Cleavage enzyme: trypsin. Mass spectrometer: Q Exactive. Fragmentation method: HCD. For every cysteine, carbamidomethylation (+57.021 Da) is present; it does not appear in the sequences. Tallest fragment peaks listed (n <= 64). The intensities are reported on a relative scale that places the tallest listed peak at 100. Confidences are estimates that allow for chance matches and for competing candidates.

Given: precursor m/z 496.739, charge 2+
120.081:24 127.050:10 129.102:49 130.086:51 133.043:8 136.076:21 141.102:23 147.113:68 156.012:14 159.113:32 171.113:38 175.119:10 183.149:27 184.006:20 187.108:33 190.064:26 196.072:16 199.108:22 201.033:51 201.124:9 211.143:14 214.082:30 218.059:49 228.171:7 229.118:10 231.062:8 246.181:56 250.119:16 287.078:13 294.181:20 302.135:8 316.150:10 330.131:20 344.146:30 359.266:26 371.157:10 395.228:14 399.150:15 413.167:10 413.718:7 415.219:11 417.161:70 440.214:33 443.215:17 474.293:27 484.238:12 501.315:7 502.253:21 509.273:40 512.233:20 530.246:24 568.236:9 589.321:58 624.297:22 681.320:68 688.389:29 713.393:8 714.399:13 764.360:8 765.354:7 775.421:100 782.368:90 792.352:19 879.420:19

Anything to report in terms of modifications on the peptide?
None.

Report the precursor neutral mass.
991.463 Da, calculated as (m/z − 1.00728) × 2.

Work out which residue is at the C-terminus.
Lysine, i.e. K.

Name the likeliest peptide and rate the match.
1) GCSVDDIVK - 0.99

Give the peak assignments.
775.42	y7
417.16	internal SVDD
147.11	y1
589.32	y5
246.18	y2
130.09	y1-17
218.06	b2
129.10	y1-18
344.15	internal DDI
688.39	y6
474.29	y4
359.27	y3
190.06	a2
330.13	internal VDD
443.22	internal VDDI
287.08	b3-18
133.04	immonium C(cam)
302.14	internal SVD
228.17	y2-18

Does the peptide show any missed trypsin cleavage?
Count: 0.

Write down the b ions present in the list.
b2.

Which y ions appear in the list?
y1, y2, y3, y4, y5, y6 and y7.

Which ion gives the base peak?
It is y7 at m/z 775.421: the last 7 residues (SVDDIVK), charge 1+.